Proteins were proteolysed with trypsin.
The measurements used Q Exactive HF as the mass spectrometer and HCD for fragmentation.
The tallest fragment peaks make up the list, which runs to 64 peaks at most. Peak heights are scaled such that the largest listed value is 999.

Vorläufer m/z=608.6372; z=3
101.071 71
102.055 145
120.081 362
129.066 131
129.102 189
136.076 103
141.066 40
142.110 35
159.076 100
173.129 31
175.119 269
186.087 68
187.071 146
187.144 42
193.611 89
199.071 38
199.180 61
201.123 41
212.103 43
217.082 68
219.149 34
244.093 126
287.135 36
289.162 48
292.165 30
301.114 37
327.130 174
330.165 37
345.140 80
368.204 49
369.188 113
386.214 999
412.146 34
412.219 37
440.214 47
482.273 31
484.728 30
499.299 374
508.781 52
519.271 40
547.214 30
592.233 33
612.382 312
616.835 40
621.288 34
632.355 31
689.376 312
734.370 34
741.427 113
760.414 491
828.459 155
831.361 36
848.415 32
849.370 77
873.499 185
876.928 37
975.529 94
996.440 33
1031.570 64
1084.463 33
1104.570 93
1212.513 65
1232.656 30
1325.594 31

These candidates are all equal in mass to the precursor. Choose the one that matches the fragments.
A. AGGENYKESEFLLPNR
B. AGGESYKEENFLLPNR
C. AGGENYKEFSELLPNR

The answer is C.

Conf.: near certain, 99%
Fragment assignments: 101.07 = a2, 102.06 = Imm-E, 120.08 = Imm-F, 129.07 = b2, 136.08 = Imm-Y, 159.08 = int. GE-CO, 175.12 = y1, 186.09 = b3, 187.07 = int. GE, 193.61 = y3^2, 199.07 = int. SE-H2O, 212.10 = int. PN, 217.08 = int. SE, 244.09 = int. EN, 289.16 = y2, 292.17 = int. YK, 301.11 = int. GEN, 330.17 = int. SEL, 368.20 = y3-H2O, 369.19 = y3-NH3, 386.21 = y3, 412.15 = b5-NH3, 482.27 = y4-NH3, 499.30 = y4, 592.23 = b6, 612.38 = y5, 616.84 = y10^2, 741.43 = y6, 828.46 = y7, 831.36 = b8-H2O, 848.42 = y14^2, 849.37 = b8, 876.93 = y15^2, 975.53 = y8, 996.44 = b9, 1104.57 = y9, 1212.51 = b11, 1232.66 = y10, 1325.59 = b12